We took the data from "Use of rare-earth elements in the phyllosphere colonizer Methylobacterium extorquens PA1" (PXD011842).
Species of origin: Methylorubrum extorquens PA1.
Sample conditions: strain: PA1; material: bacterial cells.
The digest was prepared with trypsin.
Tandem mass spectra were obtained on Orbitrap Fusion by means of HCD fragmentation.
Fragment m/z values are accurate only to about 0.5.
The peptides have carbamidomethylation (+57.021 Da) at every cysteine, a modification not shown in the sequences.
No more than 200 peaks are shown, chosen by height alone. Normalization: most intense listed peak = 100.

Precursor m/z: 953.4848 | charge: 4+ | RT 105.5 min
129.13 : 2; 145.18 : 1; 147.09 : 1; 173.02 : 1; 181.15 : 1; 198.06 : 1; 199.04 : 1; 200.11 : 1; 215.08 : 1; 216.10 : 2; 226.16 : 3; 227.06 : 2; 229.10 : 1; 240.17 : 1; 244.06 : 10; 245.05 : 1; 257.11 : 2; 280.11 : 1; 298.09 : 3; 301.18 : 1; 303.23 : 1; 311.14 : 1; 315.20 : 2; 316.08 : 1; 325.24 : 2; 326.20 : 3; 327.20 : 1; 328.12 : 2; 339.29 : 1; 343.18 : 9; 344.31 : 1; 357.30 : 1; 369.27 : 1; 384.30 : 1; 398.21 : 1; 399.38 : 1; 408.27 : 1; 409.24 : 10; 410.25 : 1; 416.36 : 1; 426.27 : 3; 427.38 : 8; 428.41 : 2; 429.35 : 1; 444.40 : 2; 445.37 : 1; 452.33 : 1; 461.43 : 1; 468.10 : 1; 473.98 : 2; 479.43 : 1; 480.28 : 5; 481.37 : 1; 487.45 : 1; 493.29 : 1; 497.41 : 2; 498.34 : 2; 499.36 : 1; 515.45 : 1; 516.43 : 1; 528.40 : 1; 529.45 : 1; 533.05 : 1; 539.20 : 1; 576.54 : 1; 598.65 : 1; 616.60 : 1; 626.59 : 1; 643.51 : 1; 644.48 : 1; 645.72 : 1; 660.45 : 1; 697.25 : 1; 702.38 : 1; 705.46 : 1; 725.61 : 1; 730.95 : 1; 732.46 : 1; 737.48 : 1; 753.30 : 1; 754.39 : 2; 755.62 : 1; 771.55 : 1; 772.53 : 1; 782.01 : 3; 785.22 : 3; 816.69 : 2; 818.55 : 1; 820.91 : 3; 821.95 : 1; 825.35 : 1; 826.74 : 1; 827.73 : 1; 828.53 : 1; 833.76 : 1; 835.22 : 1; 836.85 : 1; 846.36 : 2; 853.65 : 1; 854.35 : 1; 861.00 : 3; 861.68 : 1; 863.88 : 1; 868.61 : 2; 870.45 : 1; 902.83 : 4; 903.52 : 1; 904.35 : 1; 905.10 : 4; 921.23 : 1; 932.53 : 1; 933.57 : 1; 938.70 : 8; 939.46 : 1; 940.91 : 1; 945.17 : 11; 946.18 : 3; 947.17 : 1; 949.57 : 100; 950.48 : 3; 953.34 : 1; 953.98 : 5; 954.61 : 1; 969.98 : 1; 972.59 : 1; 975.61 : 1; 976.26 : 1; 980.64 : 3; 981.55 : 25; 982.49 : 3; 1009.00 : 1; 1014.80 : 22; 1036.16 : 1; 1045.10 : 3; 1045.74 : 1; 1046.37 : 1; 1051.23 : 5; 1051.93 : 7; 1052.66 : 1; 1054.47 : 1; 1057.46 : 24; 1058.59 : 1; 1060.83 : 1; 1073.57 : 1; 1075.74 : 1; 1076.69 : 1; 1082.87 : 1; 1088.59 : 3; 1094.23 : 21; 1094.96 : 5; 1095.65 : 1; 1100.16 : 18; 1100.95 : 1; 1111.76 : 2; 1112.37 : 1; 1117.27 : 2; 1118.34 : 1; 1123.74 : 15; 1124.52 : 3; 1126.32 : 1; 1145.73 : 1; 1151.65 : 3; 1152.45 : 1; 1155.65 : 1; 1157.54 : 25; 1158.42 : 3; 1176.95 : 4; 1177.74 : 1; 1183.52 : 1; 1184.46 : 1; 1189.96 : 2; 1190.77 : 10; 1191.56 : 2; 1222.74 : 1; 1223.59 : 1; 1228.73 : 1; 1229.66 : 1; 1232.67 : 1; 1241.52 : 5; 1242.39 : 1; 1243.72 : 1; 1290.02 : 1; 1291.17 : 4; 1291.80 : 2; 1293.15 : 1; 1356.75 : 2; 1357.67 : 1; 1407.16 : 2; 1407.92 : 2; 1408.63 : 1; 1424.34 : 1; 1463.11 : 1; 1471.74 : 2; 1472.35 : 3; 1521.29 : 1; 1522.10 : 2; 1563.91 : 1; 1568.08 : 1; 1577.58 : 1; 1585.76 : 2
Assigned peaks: y19²⁺ at 980.64; y22²⁺ +TYK at 1176.95; y24³⁺ +VE at 861.00; b2 +QD at 244.06; b3 +V at 343.18; y1-H2O at 129.13; y9-H2O at 1057.46; b2-H2O at 226.16; b3-H2O at 325.24; b3-NH3 at 326.20; b4-H2O at 426.27; b7-NH3 at 754.39; b9-H2O or y27³⁺ at 981.55; y9-H2O 13C at 1058.59
Sequence: QDVTAQQVETMVETYKGVIETGGGTIEKIESWGVK
Match probability: 0.99
Mods: none; Molecular formula: C166H268N42O58S; Precursor error: +1.8 ppm; Share of listed intensity explained: 16%; Taxon: Methylorubrum extorquens; Precursor neutral mass: 3809.910 Da; Order taken from the database: Q1-D2, T4-M11, V12-E13, T14-K16, G17-K35